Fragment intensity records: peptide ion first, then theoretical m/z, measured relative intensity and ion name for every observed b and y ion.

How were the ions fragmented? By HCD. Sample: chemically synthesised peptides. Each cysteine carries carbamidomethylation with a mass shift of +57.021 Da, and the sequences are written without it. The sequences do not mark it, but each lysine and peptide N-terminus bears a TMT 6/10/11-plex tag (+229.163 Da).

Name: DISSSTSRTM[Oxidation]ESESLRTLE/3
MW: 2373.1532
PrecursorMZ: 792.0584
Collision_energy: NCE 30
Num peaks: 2
345.197 999 b1
718.409 999 y6

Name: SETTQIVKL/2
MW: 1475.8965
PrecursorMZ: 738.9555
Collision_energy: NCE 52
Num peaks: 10
317.202 809 b1
446.245 999 b2
489.360 280 y2
547.292 599 b3
588.428 150 y3
648.340 480 b4
701.512 40 y4
776.399 509 b5
889.483 60 b6
988.551 20 b7

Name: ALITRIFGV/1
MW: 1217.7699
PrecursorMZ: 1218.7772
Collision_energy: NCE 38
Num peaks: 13
301.207 549 b1
322.176 30 y3
414.291 999 b2
527.375 699 b3
591.361 80 y5
628.423 310 b4
692.409 90 y6
784.524 320 b5
805.493 30 y7
897.608 40 b6
918.577 30 y8
1044.677 40 b7
1101.698 70 b8

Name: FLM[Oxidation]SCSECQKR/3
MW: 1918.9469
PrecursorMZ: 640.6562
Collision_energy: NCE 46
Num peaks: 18
175.119 639 y1
266.692 30 y2^2
330.721 60 y3^2
377.239 999 b1
410.737 230 y4^2
475.258 120 y5^2
490.323 709 b2
518.774 120 y6^2
532.377 50 y2
598.789 260 y7^2
637.358 90 b3
724.390 30 b4
772.365 10 y10^2
949.509 40 y5
1036.541 150 y6
1196.571 80 y7
1283.603 110 y8
1543.723 140 y10

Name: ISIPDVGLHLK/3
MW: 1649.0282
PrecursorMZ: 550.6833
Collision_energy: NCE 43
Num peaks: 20
313.713 579 y3^2
343.254 230 b1
370.255 30 y4^2
376.276 889 y1
398.766 60 y5^2
430.286 519 b2
448.300 100 y6^2
489.360 999 y2
543.370 589 b3
554.340 50 y8^2
581.345 10 b9^2
626.419 290 y3
739.503 30 y4
755.450 490 b5
796.524 60 y5
854.518 50 b6
895.593 10 y6
911.540 210 b7
1024.624 60 b8
1107.672 20 y8

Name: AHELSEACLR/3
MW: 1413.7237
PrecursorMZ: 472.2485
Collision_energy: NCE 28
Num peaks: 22
175.119 70 y1
219.637 220 b2^2
224.620 10 y3^2
284.158 999 b3^2
288.203 50 y2
301.207 70 b1
340.700 440 b4^2
368.176 30 y6^2
384.216 200 b5^2
424.718 20 y7^2
438.266 569 b2
448.234 140 y3
448.737 100 b6^2
484.256 40 b7^2
519.271 410 y4
567.309 519 b3
648.313 310 y5
680.393 60 b4
735.345 949 y6
767.425 20 b5
848.429 200 y7
977.472 30 y8

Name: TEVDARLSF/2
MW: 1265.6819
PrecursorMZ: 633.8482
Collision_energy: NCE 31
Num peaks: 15
166.086 30 y1
253.118 70 y2
331.218 50 b1
451.251 160 b6^2
460.260 100 b2
507.793 30 b7^2
522.303 10 y4
551.309 80 b8^2
559.329 80 b3
593.341 999 y5
674.356 989 b4
708.367 30 y6
745.393 50 b5
807.436 60 y7
936.479 60 y8

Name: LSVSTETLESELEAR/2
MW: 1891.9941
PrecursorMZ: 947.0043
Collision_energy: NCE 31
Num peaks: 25
175.119 370 y1
246.156 739 y2
343.254 819 b1
375.199 40 y3
430.286 480 b2
488.283 310 y4
529.355 519 b3
616.387 230 b4
704.357 509 y6
717.434 150 b5
833.400 150 y7
846.477 360 b6
1047.532 370 y9
1060.609 240 b8
1176.574 170 y10
1189.651 440 b9
1276.683 150 b10
1277.622 210 y11
1364.654 769 y12
1405.726 270 b11
1463.722 290 y13
1518.810 110 b12
1550.754 999 y14
1647.853 440 b13
1718.890 160 b14

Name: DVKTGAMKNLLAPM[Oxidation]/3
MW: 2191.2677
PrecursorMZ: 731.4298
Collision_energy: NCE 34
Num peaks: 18
166.053 200 y1
263.106 999 y2
334.143 140 y3
345.197 100 b1
401.265 30 b3^2
444.266 30 b2
451.789 20 b4^2
480.300 30 b5^2
515.818 40 b6^2
581.339 20 b7^2
759.968 40 b8^2
801.523 20 b3
816.989 150 b9^2
873.531 160 b10^2
875.012 40 y12^2
930.073 200 b11^2
965.592 140 b12^2
1030.630 10 b6

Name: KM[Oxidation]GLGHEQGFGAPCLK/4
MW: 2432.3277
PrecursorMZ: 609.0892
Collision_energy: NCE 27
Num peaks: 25
325.199 30 y3^2
373.725 999 y4^2
376.276 130 y1
409.244 40 y5^2
409.902 20 b7^3
452.588 110 b8^3
471.596 160 b9^3
489.360 140 y2
511.289 180 y7^2
520.618 110 b10^3
539.625 749 b11^3
549.828 60 b6^2
563.305 599 b12^3
595.655 10 b13^3
614.350 70 b7^2
648.999 30 b14^3
649.390 90 y3
678.379 40 b8^2
706.890 30 b9^2
746.443 450 y4
780.424 40 b10^2
808.935 100 b11^2
817.480 20 y5
844.453 350 b12^2
874.502 40 y6